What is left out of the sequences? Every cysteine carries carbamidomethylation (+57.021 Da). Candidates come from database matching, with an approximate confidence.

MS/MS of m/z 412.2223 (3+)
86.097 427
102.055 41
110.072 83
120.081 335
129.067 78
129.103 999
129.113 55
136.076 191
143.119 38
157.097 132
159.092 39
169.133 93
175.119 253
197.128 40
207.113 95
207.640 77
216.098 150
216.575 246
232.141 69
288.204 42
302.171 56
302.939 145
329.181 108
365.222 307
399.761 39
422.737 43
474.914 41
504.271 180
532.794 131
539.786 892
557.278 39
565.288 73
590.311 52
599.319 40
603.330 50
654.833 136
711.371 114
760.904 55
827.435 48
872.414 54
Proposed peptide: GVAYDLGRVER (0.99)
Modifications: none | Mass error: -1.2 ppm | Intensity explained: 59% | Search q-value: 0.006 | From protein: Calcineurin-binding protein cabin-1 (CABIN1, Q9Y6J0) | Residues: 1873-1883 | Taxon: Homo sapiens
Peaks accounted for: [(129.103, "a2"), (539.786, "y9^2"), (86.097, "imm L/I"), (365.222, "y6^2"), (175.119, "y1"), (136.076, "imm Y"), (504.271, "y8^2"), (157.097, "b2"), (129.113, "imm R"), (827.435, "y7-NH3"), (422.737, "y7^2"), (102.055, "imm E")]

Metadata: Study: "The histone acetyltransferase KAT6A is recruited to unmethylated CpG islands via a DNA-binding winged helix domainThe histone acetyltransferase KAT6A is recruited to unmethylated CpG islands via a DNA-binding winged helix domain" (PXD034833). The biological source of the sample is Homo sapiens. Recorded for this sample: strain: HEK293; material: cells; extract: FLAG immunoprecipitation. Enzyme: trypsin. Note that the data were acquired on Q Exactive HF with HCD fragmentation.